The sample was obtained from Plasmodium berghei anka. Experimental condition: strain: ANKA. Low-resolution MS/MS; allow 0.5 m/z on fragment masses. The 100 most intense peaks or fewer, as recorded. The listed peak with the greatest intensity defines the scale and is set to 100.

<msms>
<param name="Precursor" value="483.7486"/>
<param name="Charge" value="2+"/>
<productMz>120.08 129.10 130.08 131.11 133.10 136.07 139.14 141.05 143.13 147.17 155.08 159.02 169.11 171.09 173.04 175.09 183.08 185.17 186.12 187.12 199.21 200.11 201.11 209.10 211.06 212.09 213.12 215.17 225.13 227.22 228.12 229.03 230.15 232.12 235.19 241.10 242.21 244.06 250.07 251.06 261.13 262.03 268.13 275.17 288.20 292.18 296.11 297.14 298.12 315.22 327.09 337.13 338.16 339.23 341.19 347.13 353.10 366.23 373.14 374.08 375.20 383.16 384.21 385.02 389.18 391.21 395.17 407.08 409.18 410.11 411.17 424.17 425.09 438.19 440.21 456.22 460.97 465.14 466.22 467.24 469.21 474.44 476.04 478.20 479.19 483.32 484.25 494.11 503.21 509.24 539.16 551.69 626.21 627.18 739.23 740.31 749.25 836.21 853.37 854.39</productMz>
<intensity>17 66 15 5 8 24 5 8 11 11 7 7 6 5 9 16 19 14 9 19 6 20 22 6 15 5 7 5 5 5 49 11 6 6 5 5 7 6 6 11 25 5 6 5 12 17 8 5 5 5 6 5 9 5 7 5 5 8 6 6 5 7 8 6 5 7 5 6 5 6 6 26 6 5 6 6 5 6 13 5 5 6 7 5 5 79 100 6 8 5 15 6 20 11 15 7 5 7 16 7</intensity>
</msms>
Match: INLSN(+0.98)YKN
Estimated probability: 0.90
Could also be: INLSNYKN(+0.98) [0.05]
Same sequence; the site is what is uncertain.
Mods: deamidation on N5
Calculated mass: 965.4818 Da
Precursor mass error: +0.9 ppm
Matched intensity: 25%
Precursor neutral mass: 965.483 Da
Residues the ladder does not order: none
Peak assignments for the first candidate: 133.10 [y1], 136.07 [Y immonium], 200.11 [a2], 211.06 [b2-NH3], 228.12 [b2], 244.06 [y2-NH3], 261.13 [y2], 341.19 [b3], 411.17 [b4-NH3], 424.17 [y3], 425.09 [y3 M+1], 539.16 [y4], 626.21 [y5], 627.18 [y5 M+1], 739.23 [y6], 740.31 [y6 M+1], 853.37 [y7], 854.39 [y7 M+1]